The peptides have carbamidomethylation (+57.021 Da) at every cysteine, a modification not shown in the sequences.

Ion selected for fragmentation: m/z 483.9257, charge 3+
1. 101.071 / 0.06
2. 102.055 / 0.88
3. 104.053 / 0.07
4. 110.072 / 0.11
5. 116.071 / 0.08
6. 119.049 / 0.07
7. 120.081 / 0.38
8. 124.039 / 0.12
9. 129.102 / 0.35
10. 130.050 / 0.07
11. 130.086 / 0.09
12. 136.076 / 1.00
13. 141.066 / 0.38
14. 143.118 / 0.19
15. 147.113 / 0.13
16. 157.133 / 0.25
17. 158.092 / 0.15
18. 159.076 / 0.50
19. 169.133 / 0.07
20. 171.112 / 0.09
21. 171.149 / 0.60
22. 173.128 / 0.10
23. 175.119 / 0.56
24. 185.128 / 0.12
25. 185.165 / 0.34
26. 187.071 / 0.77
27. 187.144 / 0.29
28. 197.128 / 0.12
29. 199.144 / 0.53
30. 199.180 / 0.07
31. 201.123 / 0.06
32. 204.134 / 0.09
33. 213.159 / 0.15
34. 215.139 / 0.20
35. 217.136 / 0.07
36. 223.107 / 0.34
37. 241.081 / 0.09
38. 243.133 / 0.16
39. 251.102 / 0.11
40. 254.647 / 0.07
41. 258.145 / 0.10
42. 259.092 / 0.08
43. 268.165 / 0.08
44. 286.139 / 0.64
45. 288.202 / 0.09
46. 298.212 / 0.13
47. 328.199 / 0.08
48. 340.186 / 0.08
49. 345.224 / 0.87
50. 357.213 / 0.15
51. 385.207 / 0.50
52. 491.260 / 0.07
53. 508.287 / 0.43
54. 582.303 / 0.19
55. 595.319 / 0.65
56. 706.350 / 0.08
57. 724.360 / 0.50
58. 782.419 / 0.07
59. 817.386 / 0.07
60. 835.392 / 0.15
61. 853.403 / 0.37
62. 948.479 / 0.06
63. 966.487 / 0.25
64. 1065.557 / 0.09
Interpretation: GEVVVIEESYGIR
Chance of being right: 99%
Modifications: none
Chemical formula: C64H104N16O22
Precursor mass error: +2.9 ppm
Bond coverage: 11 of 12
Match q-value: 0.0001
Protein: Flagellar motor switch protein FliN (fliN, C7GBU7)
Protein's organism: Roseburia intestinalis
Precursor neutral mass: 1448.755 Da
Order not fixed by the main ion series: G1-E2
Fragment annotation: 136.076 imm. Y | 102.055 imm. E | 345.224 y3 | 187.071 b2 | 595.319 y5 | 286.139 b3 | 171.149 int VV-CO | 175.119 y1 | 199.144 int VV | 385.207 b4 | 724.360 y6 | 159.076 a2 | 508.287 y4 | 853.403 y7 | 185.165 int VI-CO | 223.107 int SY-CO | 966.487 y8 | 215.139 int IE-CO | 143.118 int GI-CO | 243.133 int IE | 213.159 int VI | 158.092 y1-NH3 | 357.213 a4 | 835.392 y7-H2O | 298.212 int VVV | 251.102 int SY | 258.145 a3 | 1065.557 y9 | 288.202 y2 | 241.081 int EE-H2O | 171.112 int GI | 259.092 int EE | 706.350 y6-H2O | 328.199 y3-NH3 | 254.647 y4++ | 491.260 y4-NH3 | 948.479 y8-H2O

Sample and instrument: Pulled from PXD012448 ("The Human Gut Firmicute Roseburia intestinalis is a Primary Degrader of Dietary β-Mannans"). Sampled organism(s): Roseburia intestinalis L1-82. Sample conditions: strain: L1-82; genome: PRJNA30005; medium: YCFA with 0.5% glucose; time: mid-exponential phase. Digestion was done with trypsin. Spectra from Q Exactive, fragmentation method HCD.